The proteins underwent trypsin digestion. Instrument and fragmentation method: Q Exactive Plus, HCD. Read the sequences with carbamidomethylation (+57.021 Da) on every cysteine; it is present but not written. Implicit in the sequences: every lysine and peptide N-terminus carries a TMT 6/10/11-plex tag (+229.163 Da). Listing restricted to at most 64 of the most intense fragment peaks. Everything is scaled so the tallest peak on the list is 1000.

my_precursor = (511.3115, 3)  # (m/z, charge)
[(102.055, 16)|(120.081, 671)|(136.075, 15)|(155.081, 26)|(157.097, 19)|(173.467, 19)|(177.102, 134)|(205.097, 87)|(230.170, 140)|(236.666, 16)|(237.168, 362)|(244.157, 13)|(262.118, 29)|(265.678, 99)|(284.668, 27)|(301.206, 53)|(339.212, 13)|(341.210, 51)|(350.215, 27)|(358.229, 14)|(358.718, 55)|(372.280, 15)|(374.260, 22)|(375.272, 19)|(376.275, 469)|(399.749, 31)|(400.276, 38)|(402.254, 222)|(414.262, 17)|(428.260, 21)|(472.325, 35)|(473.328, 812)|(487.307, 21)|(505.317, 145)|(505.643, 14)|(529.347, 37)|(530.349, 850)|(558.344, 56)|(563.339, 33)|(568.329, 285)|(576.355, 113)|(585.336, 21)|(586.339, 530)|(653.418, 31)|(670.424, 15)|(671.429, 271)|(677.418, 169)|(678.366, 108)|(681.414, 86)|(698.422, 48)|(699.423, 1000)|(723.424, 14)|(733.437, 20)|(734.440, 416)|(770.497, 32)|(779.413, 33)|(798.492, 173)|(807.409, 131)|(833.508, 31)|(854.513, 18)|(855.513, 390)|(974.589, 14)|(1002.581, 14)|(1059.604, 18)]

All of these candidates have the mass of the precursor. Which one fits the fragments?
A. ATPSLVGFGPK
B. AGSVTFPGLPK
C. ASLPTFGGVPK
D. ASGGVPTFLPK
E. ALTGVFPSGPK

Candidate A, ATPSLVGFGPK. Compare the matched b and y ions: 17 for A, 6 for B, 7 for C, 5 for D and 9 for E.

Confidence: secure
Annotated peaks:
m/z 120.081: imm. F
m/z 155.081: internal GP
m/z 157.097: internal VG
m/z 177.102: internal GF-CO
m/z 205.097: internal GF
m/z 230.170: intact tag
m/z 237.168: y2 2+
m/z 262.118: internal GFG
m/z 265.678: y3 2+
m/z 301.206: b1
m/z 339.212: y4 2+
m/z 374.260: a2
m/z 376.275: y1
m/z 402.254: b2
m/z 473.328: y2
m/z 530.349: y3
m/z 558.344: a4
m/z 568.329: b4-H2O
m/z 586.339: b4
m/z 671.429: a5
m/z 677.418: y4
m/z 681.414: b5-H2O
m/z 699.423: b5
m/z 734.440: y5
m/z 770.497: a6
m/z 798.492: b6
m/z 833.508: y6
m/z 855.513: b7
m/z 974.589: a8
m/z 1002.581: b8
m/z 1059.604: b9